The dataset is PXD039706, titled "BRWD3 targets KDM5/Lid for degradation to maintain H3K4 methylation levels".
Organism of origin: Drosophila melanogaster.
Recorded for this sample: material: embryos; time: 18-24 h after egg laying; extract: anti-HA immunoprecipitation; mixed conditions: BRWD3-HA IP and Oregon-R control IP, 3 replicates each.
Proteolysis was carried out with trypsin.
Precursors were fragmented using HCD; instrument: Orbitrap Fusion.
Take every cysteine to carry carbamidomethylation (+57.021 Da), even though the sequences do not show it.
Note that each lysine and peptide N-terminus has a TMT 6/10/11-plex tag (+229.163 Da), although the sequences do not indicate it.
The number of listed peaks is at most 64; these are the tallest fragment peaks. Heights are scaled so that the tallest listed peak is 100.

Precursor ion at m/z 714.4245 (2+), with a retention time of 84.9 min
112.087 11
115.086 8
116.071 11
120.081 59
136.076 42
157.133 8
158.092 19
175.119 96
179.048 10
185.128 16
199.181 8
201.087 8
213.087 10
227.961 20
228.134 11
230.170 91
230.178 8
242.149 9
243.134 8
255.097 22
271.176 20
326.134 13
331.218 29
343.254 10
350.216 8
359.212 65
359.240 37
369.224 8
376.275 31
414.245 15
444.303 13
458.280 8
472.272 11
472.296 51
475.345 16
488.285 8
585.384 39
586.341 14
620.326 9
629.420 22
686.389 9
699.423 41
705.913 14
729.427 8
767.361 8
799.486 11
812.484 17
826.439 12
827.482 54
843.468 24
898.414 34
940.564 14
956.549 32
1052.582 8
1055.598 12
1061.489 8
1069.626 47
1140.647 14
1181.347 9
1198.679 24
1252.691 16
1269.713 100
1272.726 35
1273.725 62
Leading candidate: ELLNQLEALR
Probability: 99%
Formula: C60[13C]4H111N16[15N]O19 | Species: Drosophila melanogaster | Observed mass: 1426.834 Da
Fragment matches:
175.12  y(1)
230.17  cleaved tag
359.21  b(1)
827.48  b(5)
472.30  b(2)
699.42  b(4)
585.38  b(3)
359.24  y(3)
956.55  y(8)
331.22  a(1)
843.47  y(7)
271.18  y(2)-17
158.09  y(1)-17
185.13  internal-AL
940.56  b(6)
705.91  parent-17^2+
1140.65  b(8)
444.30  a(2)
826.44  y(7)-17
228.13  internal-LN
799.49  a(5)
112.09  R-17 immonium
242.15  internal-QL
201.09  internal-EA
157.13  internal-AL-28
243.13  internal-LE
729.43  y(6)
488.29  y(4)
1052.58  b(7)-17